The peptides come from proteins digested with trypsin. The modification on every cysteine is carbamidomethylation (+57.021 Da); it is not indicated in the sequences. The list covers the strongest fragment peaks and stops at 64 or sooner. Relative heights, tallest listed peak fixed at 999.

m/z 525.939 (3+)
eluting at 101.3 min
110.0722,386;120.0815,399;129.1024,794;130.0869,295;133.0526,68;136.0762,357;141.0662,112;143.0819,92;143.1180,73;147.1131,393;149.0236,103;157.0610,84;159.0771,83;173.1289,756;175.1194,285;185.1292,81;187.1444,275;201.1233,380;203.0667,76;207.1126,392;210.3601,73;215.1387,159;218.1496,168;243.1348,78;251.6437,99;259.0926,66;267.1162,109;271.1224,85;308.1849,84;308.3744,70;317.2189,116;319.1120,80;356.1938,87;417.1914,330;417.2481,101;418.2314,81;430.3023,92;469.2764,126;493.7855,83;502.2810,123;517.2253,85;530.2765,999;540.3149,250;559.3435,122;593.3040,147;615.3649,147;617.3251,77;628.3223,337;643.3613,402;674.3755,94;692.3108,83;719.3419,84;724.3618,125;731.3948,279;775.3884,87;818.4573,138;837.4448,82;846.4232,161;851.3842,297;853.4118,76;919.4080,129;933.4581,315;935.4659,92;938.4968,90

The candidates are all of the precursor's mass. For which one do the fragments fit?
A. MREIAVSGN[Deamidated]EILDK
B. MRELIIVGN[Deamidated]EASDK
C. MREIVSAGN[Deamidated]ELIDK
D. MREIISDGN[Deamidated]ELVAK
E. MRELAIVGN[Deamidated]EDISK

D, which is MREIISDGN[Deamidated]ELVAK. Matched b and y ions stand at 3 for A, 5 for B, 3 for C, 12 for D and 3 for E.

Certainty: 99%
Annotation: y_1 (147.11); y_2 (218.15); y_3 (317.22); y_4 (430.30); y_5 (559.34); y_6 (674.38); y_7 (731.39); y_8 (846.42); y_9 (933.46); b_3 (417.19); b_4 (530.28); b_5 (643.36); y_1-18 (129.10); y_1-17 (130.09); y_2-17 (201.12); b_2-17 (271.12); a_4 (502.28); a_5 (615.36)